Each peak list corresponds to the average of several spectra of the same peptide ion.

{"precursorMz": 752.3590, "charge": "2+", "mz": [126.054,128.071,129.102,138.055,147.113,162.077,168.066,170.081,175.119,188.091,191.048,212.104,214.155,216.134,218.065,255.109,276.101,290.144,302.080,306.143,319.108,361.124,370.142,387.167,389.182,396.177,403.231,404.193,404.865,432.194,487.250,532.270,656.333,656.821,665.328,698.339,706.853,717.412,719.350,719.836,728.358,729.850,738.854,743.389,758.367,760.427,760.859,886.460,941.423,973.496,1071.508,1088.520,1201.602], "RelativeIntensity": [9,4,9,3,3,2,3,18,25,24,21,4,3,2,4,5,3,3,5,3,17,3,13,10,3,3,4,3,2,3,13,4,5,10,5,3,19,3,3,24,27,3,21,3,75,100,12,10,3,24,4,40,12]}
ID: (carb)-MQIDSKPEELDR
Confidence in the match: secure, 99%
Also possible: nothing close
Modified residues: carbamylation on the N-terminus
Molecular formula: C61H102N18O24S
Monoisotopic mass: 1502.7035 Da
Share of listed intensity explained: 35%
Protein match: Chaperone protein ClpB (clpB, P63284)
Residues: 403-414
Taxon: Escherichia coli
Annotated peaks:
175.119,y1
216.134,internal SK
290.144,y2
403.231,y3
487.250,y8²⁺
532.270,y4
656.333,y11-H2O²⁺
656.821,y11-NH3²⁺
758.367,y6
886.460,y7
973.496,y8
1088.520,y9
1201.602,y10

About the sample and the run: Sample organism: Escherichia coli. The experiment used HCD for fragmentation.